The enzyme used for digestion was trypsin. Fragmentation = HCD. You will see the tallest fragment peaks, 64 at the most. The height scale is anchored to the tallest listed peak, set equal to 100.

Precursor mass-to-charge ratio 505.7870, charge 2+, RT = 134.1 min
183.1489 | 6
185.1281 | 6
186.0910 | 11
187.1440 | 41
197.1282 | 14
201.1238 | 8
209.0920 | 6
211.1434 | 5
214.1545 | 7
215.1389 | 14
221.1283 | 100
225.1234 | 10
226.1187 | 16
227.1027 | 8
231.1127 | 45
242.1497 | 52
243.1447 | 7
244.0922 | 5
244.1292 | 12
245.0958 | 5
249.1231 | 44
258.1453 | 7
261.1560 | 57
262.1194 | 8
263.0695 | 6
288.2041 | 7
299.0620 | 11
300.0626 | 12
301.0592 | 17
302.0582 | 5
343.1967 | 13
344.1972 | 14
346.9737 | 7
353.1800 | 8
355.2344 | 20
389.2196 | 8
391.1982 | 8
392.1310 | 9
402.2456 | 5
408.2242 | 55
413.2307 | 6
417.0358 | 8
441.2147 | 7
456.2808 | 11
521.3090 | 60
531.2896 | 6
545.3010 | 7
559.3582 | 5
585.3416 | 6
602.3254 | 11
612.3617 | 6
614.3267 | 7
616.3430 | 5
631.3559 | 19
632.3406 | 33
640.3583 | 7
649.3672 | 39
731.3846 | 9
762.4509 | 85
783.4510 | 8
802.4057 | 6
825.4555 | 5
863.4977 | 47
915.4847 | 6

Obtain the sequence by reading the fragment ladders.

From precursor m/z 505.7870 and charge 2+, the neutral mass comes to 1009.559 Da.

We read the y series from the C-terminus, starting from water plus a proton (19.018):
y2 261.1560: +242.1382 = a gap that fits E + L/I, or K + N (order open)
y3 408.2242: +147.0682 = F
y4 521.3090: +113.0848 = L/I
y5 649.3672: +128.0582 = Q
y6 762.4509: +113.0837 = L/I
y7 863.4977: +101.0468 = T
The whole peptide (MH+) lies 147.07 above the last y ion, matching F

Putting the steps together: FTLQLF(242.1382 Da). This is not a full sequence. Mass does not tell L from I, so L stands for either.

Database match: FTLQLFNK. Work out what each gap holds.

NK weighs 242.138, for the gap of 242.1382.
Peptide mass: 1009.560 Da (calculated).

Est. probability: 99%
Ions assigned:
int TL-CO: 187.14
int TL-H2O: 197.13
int LQ-CO: 214.15
int TL: 215.14
a(2)+: 221.13
b(2)-H2O+: 231.11
int LQ: 242.15
y(2)-H2O+: 243.14
y(2)-NH3+: 244.13
b(2)+: 249.12
y(2)+: 261.16
int FN: 262.12
int TLQ: 343.20
b(3)-H2O+: 344.20
int LQL: 355.23
int QLF: 389.22
y(3)-NH3+: 391.20
y(3)+: 408.22
int TLQL: 456.28
y(4)+: 521.31
b(5)-H2O+: 585.34
y(5)-NH3+: 632.34
y(5)+: 649.37
y(6)+: 762.45
y(7)+: 863.50